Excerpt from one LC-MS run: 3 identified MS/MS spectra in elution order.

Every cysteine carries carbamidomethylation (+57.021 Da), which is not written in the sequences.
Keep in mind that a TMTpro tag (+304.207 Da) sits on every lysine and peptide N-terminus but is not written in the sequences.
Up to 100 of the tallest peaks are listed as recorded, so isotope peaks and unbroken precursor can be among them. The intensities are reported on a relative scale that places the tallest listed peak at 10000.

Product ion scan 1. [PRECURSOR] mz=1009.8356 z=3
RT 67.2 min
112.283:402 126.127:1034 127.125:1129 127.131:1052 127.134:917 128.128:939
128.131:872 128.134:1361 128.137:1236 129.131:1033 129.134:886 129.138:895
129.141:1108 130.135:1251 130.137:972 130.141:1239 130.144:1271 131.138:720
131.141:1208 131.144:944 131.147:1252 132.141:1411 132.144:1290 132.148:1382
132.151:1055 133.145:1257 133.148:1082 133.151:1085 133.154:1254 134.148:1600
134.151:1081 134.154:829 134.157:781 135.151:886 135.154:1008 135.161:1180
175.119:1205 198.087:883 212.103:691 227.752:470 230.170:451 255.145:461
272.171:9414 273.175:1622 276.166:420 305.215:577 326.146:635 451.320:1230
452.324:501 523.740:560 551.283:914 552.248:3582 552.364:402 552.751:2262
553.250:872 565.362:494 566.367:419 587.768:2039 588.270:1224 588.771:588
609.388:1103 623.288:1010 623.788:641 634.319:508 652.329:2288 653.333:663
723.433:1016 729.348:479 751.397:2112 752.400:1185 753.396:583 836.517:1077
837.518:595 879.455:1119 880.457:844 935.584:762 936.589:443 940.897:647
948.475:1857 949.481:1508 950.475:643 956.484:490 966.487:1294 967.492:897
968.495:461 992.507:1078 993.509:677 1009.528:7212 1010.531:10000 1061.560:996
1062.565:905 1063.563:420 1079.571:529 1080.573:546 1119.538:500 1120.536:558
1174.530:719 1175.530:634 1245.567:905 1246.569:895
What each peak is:
126.127 reporter
127.125 reporter
127.131 reporter
127.134 reporter
128.128 reporter
128.131 reporter
128.134 reporter
128.137 reporter
129.131 reporter
129.134 reporter
129.138 reporter
129.141 reporter
130.135 reporter
130.137 reporter
130.141 reporter
130.144 reporter
131.138 reporter
131.141 reporter
131.144 reporter
131.147 reporter
132.141 reporter
132.144 reporter
132.148 reporter
132.151 reporter
133.145 reporter
133.148 reporter
133.151 reporter
133.154 reporter
134.148 reporter
134.151 reporter
134.154 reporter
134.157 reporter
135.151 reporter
135.154 reporter
135.161 reporter
175.119 y1
212.103 internal PN
255.145 y2-NH3
272.171 y2
273.175 y2 13C
305.215 whole tag
326.146 internal PNN
551.283 b2
634.319 b3-H2O
652.329 b3
653.333 b3 13C
729.348 y6
751.397 b4
752.400 b4 13C
879.455 b5
880.457 b5 13C
948.475 b6-H2O
949.481 b6-H2O 13C
956.484 y8
966.487 b6
967.492 b6 13C
968.495 b6 13C2
1061.560 b7-H2O
1062.565 b7-H2O 13C
1063.563 b7-H2O 13C2
1079.571 b7
1080.573 b7 13C
1119.538 y9
1120.536 y9 13C
Peptide: MDTVQSIPNNSTNSLYNLEVNDPR via the M+2 peak, probability 85%; MDTVQSIPNNSTN[Deamidated]SLYNLEVNDPR via the M+1 peak, probability 5%

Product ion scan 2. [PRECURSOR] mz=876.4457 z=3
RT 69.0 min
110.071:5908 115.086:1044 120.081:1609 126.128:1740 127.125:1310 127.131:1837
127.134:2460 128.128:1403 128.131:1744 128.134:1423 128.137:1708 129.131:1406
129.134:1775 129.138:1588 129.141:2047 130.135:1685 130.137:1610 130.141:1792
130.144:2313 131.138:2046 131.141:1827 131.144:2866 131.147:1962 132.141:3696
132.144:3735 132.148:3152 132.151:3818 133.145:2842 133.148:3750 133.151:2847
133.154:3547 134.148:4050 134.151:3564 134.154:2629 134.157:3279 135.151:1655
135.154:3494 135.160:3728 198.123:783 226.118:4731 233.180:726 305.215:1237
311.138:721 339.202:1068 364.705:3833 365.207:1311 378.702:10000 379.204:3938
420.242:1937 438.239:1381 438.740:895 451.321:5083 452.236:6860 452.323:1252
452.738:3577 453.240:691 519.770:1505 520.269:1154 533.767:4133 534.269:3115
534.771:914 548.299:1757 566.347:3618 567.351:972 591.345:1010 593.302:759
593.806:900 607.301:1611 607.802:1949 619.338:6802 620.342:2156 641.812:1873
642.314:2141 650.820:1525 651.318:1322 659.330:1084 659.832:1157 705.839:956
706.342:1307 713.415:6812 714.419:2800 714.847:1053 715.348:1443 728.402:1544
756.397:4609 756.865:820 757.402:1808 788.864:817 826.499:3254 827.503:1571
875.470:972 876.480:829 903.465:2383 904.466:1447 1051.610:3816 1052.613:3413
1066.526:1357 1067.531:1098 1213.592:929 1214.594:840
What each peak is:
110.071 immonium H
120.081 immonium F
126.128 reporter
127.125 reporter
127.131 reporter
127.134 reporter
128.128 reporter
128.131 reporter
128.134 reporter
128.137 reporter
129.131 reporter
129.134 reporter
129.138 reporter
129.141 reporter
130.135 reporter
130.137 reporter
130.141 reporter
130.144 reporter
131.138 reporter
131.141 reporter
131.144 reporter
131.147 reporter
132.141 reporter
132.144 reporter
132.148 reporter
132.151 reporter
133.145 reporter
133.148 reporter
133.151 reporter
133.154 reporter
134.148 reporter
134.151 reporter
134.154 reporter
134.157 reporter
135.151 reporter
135.154 reporter
135.160 reporter
198.123 internal PQ-CO
226.118 internal PQ
305.215 whole tag
311.138 internal FY
339.202 internal PQI
378.702 b4²⁺
379.204 b4²⁺ 13C
420.242 b1
451.321 y1
452.236 b5²⁺
452.323 y1 13C
452.738 b5²⁺ 13C
453.240 b5²⁺ 13C2
533.767 b6²⁺
534.269 b6²⁺ 13C
534.771 b6²⁺ 13C2
548.299 b2
566.347 y2
567.351 y2 13C
591.345 a3
607.301 b7²⁺
607.802 b7²⁺ 13C
619.338 b3
620.342 b3 13C
641.812 b8-H2O²⁺
642.314 b8-H2O²⁺ 13C
650.820 b8²⁺
651.318 b8²⁺ 13C
705.839 b9-H2O²⁺
706.342 b9-H2O²⁺ 13C
713.415 y3
714.419 y3 13C
714.847 b9²⁺
715.348 b9²⁺ 13C
728.402 a4
756.397 b4
757.402 b4 13C
826.499 y4
827.503 y4 13C
875.470 a5
876.480 a5 13C
903.465 b5
904.466 b5 13C
1051.610 y6
1052.613 y6 13C
1066.526 b6
1067.531 b6 13C
1213.592 b7
1214.594 b7 13C
Peptide: DQAHFYFSQM[Oxidation]PQIFDK via the M+1 peak, probability 99%

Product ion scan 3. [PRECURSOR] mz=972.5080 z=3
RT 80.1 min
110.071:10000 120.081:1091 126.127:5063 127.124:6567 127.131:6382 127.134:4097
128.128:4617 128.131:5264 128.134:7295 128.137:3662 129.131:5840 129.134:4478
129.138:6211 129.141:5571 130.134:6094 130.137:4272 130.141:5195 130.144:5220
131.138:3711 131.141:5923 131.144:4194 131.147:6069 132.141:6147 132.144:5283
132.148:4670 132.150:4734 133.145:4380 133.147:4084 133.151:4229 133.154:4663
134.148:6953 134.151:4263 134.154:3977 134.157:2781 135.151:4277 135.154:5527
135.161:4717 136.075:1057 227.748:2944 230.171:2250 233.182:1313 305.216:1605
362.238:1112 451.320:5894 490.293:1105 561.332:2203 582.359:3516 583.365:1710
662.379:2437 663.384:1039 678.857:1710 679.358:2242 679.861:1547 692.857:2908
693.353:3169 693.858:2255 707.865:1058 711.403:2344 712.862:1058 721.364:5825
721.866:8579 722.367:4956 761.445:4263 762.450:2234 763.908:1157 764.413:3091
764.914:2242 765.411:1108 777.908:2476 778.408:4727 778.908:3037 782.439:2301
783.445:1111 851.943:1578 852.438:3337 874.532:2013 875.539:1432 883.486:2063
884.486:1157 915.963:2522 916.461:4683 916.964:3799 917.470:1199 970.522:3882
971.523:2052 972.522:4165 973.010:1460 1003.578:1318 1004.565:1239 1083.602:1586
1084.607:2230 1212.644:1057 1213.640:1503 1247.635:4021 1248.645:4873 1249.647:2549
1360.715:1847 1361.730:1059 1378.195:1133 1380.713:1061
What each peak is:
110.071 immonium H
120.081 immonium F
126.127 reporter
127.124 reporter
127.131 reporter
127.134 reporter
128.128 reporter
128.131 reporter
128.134 reporter
128.137 reporter
129.131 reporter
129.134 reporter
129.138 reporter
129.141 reporter
130.134 reporter
130.137 reporter
130.141 reporter
130.144 reporter
131.138 reporter
131.141 reporter
131.144 reporter
131.147 reporter
132.141 reporter
132.144 reporter
132.148 reporter
132.150 reporter
133.145 reporter
133.147 reporter
133.151 reporter
133.154 reporter
134.148 reporter
134.151 reporter
134.154 reporter
134.157 reporter
135.151 reporter
135.154 reporter
135.161 reporter
305.216 whole tag
362.238 b1
451.320 y1
490.293 b2
561.332 b3
582.359 y2
583.365 y2 13C
662.379 b4
663.384 b4 13C
692.857 b10²⁺
693.353 b10²⁺ 13C
693.858 b10²⁺ 13C2
711.403 y3
721.364 b11²⁺
721.866 b11²⁺ 13C
722.367 b11²⁺ 13C2
761.445 b5
762.450 b5 13C
777.908 b12²⁺
778.408 b12²⁺ 13C
778.908 b12²⁺ 13C2
782.439 y4
783.445 y4 13C
874.532 b6
875.539 b6 13C
883.486 y5
884.486 y5 13C
915.963 b14²⁺
916.461 b14²⁺ 13C
916.964 b14²⁺ 13C2
917.470 b14²⁺ 13C3
970.522 y6
971.523 y6 13C
972.522 y6 13C2
1003.578 b7
1083.602 y7
1084.607 y7 13C
1212.644 y8
1213.640 y8 13C
1247.635 b9
1248.645 b9 13C
1249.647 b9 13C2
Peptide: GQATVLEEDHGLFEISTAEMK via the M+2 peak, probability 99%

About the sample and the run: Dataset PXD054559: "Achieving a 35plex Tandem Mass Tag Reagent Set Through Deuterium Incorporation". The analysed material came from Homo sapiens. Recorded for this sample: material: cells. The digest was prepared with trypsin. Fragmentation type: HCD.